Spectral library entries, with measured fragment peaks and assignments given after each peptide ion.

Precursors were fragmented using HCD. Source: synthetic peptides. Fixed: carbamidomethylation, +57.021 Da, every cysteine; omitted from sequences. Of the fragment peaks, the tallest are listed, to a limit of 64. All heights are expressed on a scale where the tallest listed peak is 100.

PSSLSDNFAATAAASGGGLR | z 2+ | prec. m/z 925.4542
1002.53 ... 100 = y12
931.49 ... 83 = y11
860.46 ... 63 = y10
1465.70 ... 50 = y16
1149.60 ... 46 = y13
1263.64 ... 43 = y14
1013.46 ... 41
254.11 ... 39 = b3-H2O
759.41 ... 35 = y9
688.38 ... 32 = y8
185.09 ... 32 = b2
272.12 ... 31 = b3
1378.67 ... 28 = y15
1077.46 ... 27
617.33 ... 23 = y7
631.32 ... 22
167.08 ... 21 = b2-H2O
367.20 ... 19 = b4-H2O
587.27 ... 19 = b6
546.30 ... 18 = y6
1084.50 ... 17
357.21 ... 17 = a4
385.21 ... 16 = b4
157.10 ... 16 = a2
175.12 ... 16 = y1
1567.79 ... 16
280.17 ... 15
1566.79 ... 14
1299.63 ... 13
459.26 ... 12 = y5
129.10 ... 12
270.14 ... 11 = int SSL-H2O
436.22 ... 10
454.23 ... 10 = b5-H2O
1148.49 ... 10
268.16 ... 10
169.10 ... 10
298.17 ... 10
472.24 ... 9 = b5
201.12 ... 9 = int SL
1264.63 ... 9
554.33 ... 9
339.20 ... 9
355.20 ... 9
1578.78 ... 9 = y17
1300.62 ... 9
815.89 ... 8
816.41 ... 8
684.28 ... 8 = b7-NH3
569.25 ... 8 = b6-H2O
288.15 ... 8 = int SSL
916.44 ... 8 = precursor-H2O 2+
848.37 ... 8 = b8
1631.80 ... 8
483.30 ... 8
216.13 ... 8
1665.84 ... 7
173.13 ... 7 = int SL-CO
1630.80 ... 7
536.32 ... 7
1212.59 ... 6
567.31 ... 6
1363.62 ... 6
236.10 ... 6
Certainty: 99%